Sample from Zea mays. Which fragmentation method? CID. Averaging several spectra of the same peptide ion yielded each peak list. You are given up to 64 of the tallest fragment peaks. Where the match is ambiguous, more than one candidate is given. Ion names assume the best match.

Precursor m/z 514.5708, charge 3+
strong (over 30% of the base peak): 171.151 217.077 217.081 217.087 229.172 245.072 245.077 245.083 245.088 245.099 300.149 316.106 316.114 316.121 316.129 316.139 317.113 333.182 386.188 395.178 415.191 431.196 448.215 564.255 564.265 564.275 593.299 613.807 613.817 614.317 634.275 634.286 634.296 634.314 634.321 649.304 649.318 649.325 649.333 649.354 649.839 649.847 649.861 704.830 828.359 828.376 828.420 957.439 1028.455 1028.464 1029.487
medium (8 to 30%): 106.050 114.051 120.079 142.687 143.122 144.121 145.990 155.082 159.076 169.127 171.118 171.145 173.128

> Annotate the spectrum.
448.215 y4
634.296 y5 +W
828.376 y7 +GH
1028.455 y9 +AE
564.265 y10(2+) +V
649.318 y12(2+) +AV
245.077 b2 +DE
316.114 b3 +A
704.830 y13-18(2+)
217.081 a2

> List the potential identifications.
{"DEAVVAEGHWDSAR": "99%"}

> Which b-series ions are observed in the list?
b2 and b3.

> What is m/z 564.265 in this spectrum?
That's y10(2+) at m/z 564.265, in other words the last 10 residues (VAEGHWDSAR), charge 2+.